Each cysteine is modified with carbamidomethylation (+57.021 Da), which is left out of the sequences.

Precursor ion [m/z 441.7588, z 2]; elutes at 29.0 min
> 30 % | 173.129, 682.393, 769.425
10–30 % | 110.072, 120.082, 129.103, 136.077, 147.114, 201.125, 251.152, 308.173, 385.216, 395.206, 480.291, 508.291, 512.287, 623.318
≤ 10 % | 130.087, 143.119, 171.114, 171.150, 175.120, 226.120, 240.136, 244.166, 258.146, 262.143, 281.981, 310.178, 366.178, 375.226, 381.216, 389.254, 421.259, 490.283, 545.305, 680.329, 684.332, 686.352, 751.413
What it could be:
1. ISGIHLDK (0.99)
Matched intensity: 80% | Cleavages seen: 7 of 7 | Taxon: Homo sapiens | Measured neutral mass: 881.503 Da
Labelled peaks:
imm. H 110.072
y1-H2O+ 129.103
y1-NH3+ 130.087
int(GI-CO) 143.119
y1+ 147.114
int(GI) 171.114
a2+ 173.129
b2+ 201.125
b3-H2O+ 240.136
int(IH) 251.152
b3+ 258.146
y2+ 262.143
int(GIH) 308.173
int(HLD) 366.178
y3+ 375.226
y7++ 385.216
int(SGIH) 395.206
int(GIHL) 421.259
b5-H2O+ 490.283
b5+ 508.291
y4+ 512.287
y6+ 682.393
y7-H2O+ 751.413
y7+ 769.425

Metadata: organism=Homo sapiens. Fragmentation = HCD.